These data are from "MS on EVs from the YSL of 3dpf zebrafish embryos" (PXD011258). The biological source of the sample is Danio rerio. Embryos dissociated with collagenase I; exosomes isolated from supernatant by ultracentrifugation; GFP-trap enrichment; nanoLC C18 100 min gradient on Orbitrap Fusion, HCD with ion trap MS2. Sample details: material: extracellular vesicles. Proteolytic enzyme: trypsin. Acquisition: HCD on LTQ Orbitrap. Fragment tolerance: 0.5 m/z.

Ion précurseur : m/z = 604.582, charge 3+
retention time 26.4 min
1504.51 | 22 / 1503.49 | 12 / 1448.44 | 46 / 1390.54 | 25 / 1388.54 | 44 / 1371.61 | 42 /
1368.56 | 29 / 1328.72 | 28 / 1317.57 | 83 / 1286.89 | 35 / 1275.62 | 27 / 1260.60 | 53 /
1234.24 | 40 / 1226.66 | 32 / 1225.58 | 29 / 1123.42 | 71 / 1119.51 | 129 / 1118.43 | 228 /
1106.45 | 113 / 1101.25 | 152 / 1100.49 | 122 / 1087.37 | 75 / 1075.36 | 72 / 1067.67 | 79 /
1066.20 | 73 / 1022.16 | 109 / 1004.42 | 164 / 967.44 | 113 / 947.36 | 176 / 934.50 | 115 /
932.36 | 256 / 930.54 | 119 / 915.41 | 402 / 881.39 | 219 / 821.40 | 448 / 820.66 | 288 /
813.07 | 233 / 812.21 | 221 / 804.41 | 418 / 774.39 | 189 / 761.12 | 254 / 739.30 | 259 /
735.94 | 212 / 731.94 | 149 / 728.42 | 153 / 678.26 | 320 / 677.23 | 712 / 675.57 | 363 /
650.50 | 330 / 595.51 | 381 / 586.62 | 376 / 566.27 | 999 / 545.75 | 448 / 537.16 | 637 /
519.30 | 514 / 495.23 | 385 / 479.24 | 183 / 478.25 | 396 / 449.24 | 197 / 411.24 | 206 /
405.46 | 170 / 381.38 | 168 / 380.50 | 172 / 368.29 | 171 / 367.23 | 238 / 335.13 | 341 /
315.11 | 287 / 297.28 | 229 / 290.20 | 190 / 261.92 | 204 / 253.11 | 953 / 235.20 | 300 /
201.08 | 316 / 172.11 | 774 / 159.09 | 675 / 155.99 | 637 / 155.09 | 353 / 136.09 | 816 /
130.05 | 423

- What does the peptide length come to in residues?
  Length: 15 residues.

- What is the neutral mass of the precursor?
  Taking the proton mass 1.00728 off the m/z and then multiplying by 3 gives 1810.724 Da.

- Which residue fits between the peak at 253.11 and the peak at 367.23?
  The gap comes to 114.12. The residue that fits is asparagine (N), residue mass 114.04.

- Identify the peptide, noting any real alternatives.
  GNYC(+57.02)GHNEWQAQNPH - 0.99

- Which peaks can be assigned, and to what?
  m/z 566.27: y5
m/z 253.11: y2
m/z 136.09: immonium Y
m/z 172.11: b2
m/z 159.09: immonium W
m/z 155.99: y1
m/z 495.23: y4
m/z 155.09: b2-NH3
m/z 335.13: b3
m/z 650.50: b11-H2O(2+) or y11-H2O(2+)
m/z 235.20: y2-H2O
m/z 820.66: y13(2+) or b14-NH3(2+)
m/z 739.30: y12(2+)
m/z 932.36: b8
m/z 367.23: y3
m/z 1118.43: b9
m/z 1119.51: b9 13C
m/z 1100.49: b9-H2O
m/z 1106.45: y9-NH3
m/z 1317.57: y11 or b11
m/z 1123.42: y9
m/z 1260.60: y10

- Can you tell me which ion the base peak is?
  It is y5 at m/z 566.27: the last 5 residues (AQNPH), charge 1+.

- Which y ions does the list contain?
  y1, y2, y3, y4, y5, y9, y10 and y12.

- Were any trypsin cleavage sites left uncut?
  It has none.